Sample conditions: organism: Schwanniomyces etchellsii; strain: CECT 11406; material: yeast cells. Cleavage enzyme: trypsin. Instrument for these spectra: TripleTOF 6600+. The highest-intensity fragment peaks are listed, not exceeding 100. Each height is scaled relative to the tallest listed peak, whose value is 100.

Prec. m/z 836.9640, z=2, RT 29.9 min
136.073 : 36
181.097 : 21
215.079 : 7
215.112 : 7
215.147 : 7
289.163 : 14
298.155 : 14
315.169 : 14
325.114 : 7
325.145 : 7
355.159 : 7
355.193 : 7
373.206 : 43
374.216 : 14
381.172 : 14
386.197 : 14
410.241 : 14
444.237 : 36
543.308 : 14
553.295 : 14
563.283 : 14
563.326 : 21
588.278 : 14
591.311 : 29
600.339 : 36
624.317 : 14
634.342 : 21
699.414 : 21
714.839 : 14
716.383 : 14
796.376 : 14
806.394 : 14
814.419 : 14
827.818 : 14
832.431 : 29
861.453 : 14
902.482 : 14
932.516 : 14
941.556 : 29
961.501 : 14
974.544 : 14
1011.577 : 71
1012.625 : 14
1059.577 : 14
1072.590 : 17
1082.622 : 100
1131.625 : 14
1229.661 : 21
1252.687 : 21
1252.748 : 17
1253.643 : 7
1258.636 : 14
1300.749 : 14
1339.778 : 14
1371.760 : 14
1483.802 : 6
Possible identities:
1) GLYSGLAAQLVGVAPEK (prob. 0.99)
Mods: none
Monoisotopic mass: 1671.9196 Da
Share of listed intensity explained: 46%
Cleavages seen: 10 of 16
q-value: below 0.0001
Observed mass: 1671.913 Da
Order not fixed by the main ion series: G1-Y3, G5-L6, A8-Q9, P15-K17
Peaks accounted for: 1082.622 (y11); 1011.577 (y10); 373.206 (y3); 444.237 (y4); 136.073 (Y immonium); 600.339 (y6); 591.311 (b6); 563.326 (a6); 699.414 (y7); 1252.748 (y13); 543.308 (y5); 861.453 (b9); 974.544 (b10); 1300.749 (b14); 1339.778 (y14); 355.193 (y3-H2O)